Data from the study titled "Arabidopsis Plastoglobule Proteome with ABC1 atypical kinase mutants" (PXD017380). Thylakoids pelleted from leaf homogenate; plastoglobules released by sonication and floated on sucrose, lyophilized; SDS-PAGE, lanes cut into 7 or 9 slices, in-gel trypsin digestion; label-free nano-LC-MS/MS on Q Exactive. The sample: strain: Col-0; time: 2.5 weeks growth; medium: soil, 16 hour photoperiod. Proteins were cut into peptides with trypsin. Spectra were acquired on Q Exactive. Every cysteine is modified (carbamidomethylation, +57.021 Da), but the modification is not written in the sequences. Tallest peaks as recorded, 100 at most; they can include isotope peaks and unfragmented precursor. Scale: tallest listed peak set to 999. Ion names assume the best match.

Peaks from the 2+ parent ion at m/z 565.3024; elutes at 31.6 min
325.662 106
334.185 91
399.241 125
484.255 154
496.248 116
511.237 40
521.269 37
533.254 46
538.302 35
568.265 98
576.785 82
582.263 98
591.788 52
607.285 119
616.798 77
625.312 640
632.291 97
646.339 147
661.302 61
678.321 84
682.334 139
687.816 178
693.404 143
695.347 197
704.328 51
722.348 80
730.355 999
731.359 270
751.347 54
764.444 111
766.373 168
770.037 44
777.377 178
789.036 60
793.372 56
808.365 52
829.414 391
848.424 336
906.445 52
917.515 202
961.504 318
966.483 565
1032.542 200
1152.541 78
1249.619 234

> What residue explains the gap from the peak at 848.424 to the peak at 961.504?
The gap is 113.080, which matches leucine or isoleucine (L/I), residue mass 113.084.

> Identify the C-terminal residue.
K, that is, lysine.

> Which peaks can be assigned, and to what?
533.25 -> y5, 646.34 -> y6 +I, 777.38 -> y7 +M, 848.42 -> y8 +A, 961.50 -> y9 +I, 1032.54 -> y10 +A, 484.26 -> b5

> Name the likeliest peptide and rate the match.
PAIAMIADAEK (very high, 99%)